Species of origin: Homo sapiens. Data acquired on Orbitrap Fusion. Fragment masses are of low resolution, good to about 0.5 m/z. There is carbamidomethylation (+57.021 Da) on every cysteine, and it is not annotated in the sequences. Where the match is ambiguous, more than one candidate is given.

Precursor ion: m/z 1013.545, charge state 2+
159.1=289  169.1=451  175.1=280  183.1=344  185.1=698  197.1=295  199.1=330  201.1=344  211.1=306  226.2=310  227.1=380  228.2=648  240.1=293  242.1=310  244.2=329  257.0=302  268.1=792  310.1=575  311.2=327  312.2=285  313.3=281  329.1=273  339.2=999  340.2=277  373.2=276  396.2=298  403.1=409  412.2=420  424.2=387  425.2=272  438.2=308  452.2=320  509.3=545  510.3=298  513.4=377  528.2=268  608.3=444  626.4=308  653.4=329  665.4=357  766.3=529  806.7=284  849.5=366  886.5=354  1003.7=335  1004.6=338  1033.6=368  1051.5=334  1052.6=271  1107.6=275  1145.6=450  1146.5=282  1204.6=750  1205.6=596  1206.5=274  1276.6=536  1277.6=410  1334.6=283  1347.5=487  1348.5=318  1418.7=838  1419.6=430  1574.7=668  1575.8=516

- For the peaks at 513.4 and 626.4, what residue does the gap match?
  A gap of 113.0 fits leucine or isoleucine (L/I), residue mass 113.1.

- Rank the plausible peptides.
  APVAIGVAAMSTAEMLTSGLK(+8) [99%]

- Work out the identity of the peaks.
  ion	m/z
y4	412.2
y5	513.4
y6	626.4
y8	886.5
y11	1145.6
y12	1276.6
y13	1347.5
y14	1418.7
y16	1574.7
b2	169.1
b4	339.2
b5	452.2
b6	509.3
b7	608.3
a3	240.1
a5	424.2
y2 or b3	268.1
precursor-H2O++	1004.6
y11 isotope	1146.5
y12 isotope	1277.6
y13 isotope	1348.5
y14 isotope	1419.6
y16 isotope	1575.8

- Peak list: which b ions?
  b2, b4, b5, b6 and b7.

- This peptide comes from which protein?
  Eukaryotic translation initiation factor 2D (EIF2D, P41214), residues 142 to 162.

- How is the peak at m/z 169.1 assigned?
  What appears at m/z 169.1 is b2, namely the first 2 residues (AP), charge 1+.